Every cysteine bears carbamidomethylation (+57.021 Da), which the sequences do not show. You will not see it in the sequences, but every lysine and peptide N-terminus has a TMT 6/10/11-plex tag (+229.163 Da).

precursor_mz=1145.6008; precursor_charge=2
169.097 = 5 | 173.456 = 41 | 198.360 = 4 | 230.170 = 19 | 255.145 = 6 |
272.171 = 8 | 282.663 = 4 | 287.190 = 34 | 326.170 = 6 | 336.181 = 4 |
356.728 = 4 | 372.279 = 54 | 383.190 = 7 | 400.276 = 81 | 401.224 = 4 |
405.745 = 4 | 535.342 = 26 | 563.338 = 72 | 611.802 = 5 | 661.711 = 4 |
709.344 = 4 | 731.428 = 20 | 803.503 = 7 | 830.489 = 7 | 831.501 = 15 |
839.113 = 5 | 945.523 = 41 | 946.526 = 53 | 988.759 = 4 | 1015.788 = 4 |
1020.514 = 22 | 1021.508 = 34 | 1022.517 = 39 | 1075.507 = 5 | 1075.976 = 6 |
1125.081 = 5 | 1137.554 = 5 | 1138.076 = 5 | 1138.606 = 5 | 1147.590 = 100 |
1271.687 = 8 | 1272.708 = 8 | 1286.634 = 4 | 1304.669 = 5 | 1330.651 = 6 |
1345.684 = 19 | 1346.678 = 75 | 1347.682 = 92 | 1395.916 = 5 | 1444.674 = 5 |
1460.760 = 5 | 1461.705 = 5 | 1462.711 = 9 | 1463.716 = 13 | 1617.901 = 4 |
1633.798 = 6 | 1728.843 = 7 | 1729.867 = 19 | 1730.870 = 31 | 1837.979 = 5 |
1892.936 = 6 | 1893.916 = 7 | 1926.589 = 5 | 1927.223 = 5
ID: GIYPAVDPLDSTSTMLQPR
Estimated probability: 90%
PTMs: only the fixed ones
Error: -0.3 ppm
Bond coverage: 8 of 18
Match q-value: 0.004
Order not shown by the fragments: P4-A5, P8-D10, S11-Q17, P18-R19
Fragment annotation:
169.097 = 5 = ? | 173.456 = 41 = ? | 198.360 = 4 = ? | 230.170 = 19 = whole tag | 255.145 = 6 = y2-NH3+ |
272.171 = 8 = y2+ | 282.663 = 4 = ? | 287.190 = 34 = b1+ | 326.170 = 6 = internal DPL | 336.181 = 4 = ? |
356.728 = 4 = ? | 372.279 = 54 = a2+ | 383.190 = 7 = internal PAVD | 400.276 = 81 = b2+ | 401.224 = 4 = ? |
405.745 = 4 = ? | 535.342 = 26 = a3+ | 563.338 = 72 = b3+ | 611.802 = 5 = ? | 661.711 = 4 = ? |
709.344 = 4 = ? | 731.428 = 20 = b5+ | 803.503 = 7 = ? | 830.489 = 7 = b6+ | 831.501 = 15 = ? |
839.113 = 5 = ? | 945.523 = 41 = b7+ | 946.526 = 53 = ? | 988.759 = 4 = ? | 1015.788 = 4 = ? |
1020.514 = 22 = y9+ | 1021.508 = 34 = ? | 1022.517 = 39 = ? | 1075.507 = 5 = ? | 1075.976 = 6 = ? |
1125.081 = 5 = ? | 1137.554 = 5 = ? | 1138.076 = 5 = ? | 1138.606 = 5 = ? | 1147.590 = 100 = ? |
1271.687 = 8 = ? | 1272.708 = 8 = ? | 1286.634 = 4 = ? | 1304.669 = 5 = ? | 1330.651 = 6 = ? |
1345.684 = 19 = y12+ | 1346.678 = 75 = ? | 1347.682 = 92 = ? | 1395.916 = 5 = ? | 1444.674 = 5 = ? |
1460.760 = 5 = ? | 1461.705 = 5 = ? | 1462.711 = 9 = ? | 1463.716 = 13 = ? | 1617.901 = 4 = ? |
1633.798 = 6 = ? | 1728.843 = 7 = ? | 1729.867 = 19 = ? | 1730.870 = 31 = ? | 1837.979 = 5 = ? |
1892.936 = 6 = ? | 1893.916 = 7 = ? | 1926.589 = 5 = ? | 1927.223 = 5 = ?

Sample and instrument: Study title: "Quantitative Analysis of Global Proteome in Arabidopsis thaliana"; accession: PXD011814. In terms of species, the sample is from Arabidopsis thaliana. Conditions of this sample: material: seedling. The digesting enzyme was trypsin. How were the spectra acquired? On Q Exactive, using HCD.